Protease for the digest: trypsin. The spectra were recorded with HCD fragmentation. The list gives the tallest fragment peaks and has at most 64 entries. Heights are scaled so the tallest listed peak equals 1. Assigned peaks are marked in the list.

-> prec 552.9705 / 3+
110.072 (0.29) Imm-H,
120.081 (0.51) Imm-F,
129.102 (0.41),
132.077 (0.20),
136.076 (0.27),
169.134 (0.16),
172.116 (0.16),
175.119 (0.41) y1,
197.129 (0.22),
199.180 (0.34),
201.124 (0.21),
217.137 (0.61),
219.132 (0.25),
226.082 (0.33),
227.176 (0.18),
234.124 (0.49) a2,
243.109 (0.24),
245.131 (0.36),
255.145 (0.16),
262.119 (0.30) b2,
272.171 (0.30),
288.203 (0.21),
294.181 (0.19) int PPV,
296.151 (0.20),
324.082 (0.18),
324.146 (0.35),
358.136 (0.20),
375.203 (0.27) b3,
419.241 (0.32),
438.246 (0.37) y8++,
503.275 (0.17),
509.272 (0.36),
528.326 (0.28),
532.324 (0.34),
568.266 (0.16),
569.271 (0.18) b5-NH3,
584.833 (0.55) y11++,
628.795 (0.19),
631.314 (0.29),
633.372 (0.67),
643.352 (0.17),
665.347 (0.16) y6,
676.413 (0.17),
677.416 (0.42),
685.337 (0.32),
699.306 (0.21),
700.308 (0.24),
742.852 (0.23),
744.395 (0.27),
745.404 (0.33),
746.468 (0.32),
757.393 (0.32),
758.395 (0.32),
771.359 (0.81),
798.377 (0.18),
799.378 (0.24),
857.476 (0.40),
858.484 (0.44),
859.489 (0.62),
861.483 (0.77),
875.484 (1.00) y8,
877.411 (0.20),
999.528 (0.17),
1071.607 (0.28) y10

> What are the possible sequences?
NFINPPVPLQGPHAR (0.99)